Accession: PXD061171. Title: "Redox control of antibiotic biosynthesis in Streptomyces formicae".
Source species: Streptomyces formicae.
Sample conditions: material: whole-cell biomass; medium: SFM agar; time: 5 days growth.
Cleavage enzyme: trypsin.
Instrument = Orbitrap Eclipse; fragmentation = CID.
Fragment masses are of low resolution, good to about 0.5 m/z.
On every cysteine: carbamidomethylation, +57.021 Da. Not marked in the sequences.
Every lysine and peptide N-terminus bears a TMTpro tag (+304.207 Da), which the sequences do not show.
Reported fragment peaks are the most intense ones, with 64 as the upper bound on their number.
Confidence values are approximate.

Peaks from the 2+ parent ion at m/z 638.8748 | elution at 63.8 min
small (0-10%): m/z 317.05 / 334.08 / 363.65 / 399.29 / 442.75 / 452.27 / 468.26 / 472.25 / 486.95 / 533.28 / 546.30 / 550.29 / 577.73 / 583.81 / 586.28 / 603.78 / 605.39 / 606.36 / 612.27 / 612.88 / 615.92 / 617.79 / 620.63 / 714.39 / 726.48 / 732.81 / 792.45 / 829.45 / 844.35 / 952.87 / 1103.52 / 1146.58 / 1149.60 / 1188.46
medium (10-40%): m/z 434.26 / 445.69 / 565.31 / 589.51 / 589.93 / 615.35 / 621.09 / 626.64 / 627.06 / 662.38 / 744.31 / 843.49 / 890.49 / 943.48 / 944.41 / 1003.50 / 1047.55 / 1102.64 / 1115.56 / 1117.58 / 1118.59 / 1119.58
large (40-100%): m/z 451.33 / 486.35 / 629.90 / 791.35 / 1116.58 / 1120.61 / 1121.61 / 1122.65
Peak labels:
434.26  b1
486.35  y4
533.28  b2
615.35  y5
629.90  p-H2O^2
662.38  b3
726.48  y6-H2O
744.31  y6
791.35  b4
792.45  b4 13C
843.49  y7
844.35  y7 13C
890.49  b5
1003.50  b6
1102.64  b7
1103.52  b7 13C
Best hit: EVEEVLVR, near certain
PTMs: only the fixed ones
Calculated mass: 1275.7359 Da
Share of listed intensity explained: 35%
Cleavages seen: 7 of 7
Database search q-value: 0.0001
Stretches of unproven order: none